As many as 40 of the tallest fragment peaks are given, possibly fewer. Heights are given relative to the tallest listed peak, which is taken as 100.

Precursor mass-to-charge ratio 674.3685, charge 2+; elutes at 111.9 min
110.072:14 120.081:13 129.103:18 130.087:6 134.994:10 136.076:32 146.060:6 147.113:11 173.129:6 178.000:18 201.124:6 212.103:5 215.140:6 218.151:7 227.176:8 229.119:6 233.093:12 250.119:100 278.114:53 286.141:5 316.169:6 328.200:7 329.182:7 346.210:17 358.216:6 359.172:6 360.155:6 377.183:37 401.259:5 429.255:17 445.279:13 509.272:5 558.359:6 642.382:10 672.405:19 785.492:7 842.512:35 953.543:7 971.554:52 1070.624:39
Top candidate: NYVQ[Deamidated]GINLVQAK - 0.99
Modifications: deamidation on Q4; Calculated monoisotopic mass: 1346.7194 Da; Mass error: +2.2 ppm; Backbone bonds with an ion: 10 of 11; Source protein: Large ribosomal subunit protein bL12m (Mrpl12, Q9DB15); Position in protein: 154-165; Taxon: Mus musculus; Neutral mass: 1346.722 Da; Residues the ladder does not order: N1-Y2
Interpreted peaks: 250.119 [a2]; 278.114 [b2]; 971.554 [y9]; 1070.624 [y10]; 377.183 [b3]; 842.512 [y8]; 136.076 [Imm-Y]; 672.405 [y6]; 129.103 [y1-H2O]; 346.210 [y3]; 445.279 [y4]; 147.113 [y1]; 329.182 [y3-NH3]; 785.492 [y7]; 328.200 [y3-H2O]; 218.151 [y2]; 130.087 [y1-NH3]; 360.155 [b3-NH3]; 359.172 [b3-H2O]; 201.124 [y2-NH3]; 229.119 [int(VQ[Deamidated])]; 558.359 [y5]; 286.141 [int(VQ[Deamidated]G)]

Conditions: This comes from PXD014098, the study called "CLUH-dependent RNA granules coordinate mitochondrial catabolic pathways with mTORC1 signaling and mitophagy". Organism(s): Mus musculus. Experimental condition: material: primary hepatocytes; genotype: liver-specific Cluh knockout. enzyme=trypsin. The instrument was Q Exactive, and the fragmentation method was HCD.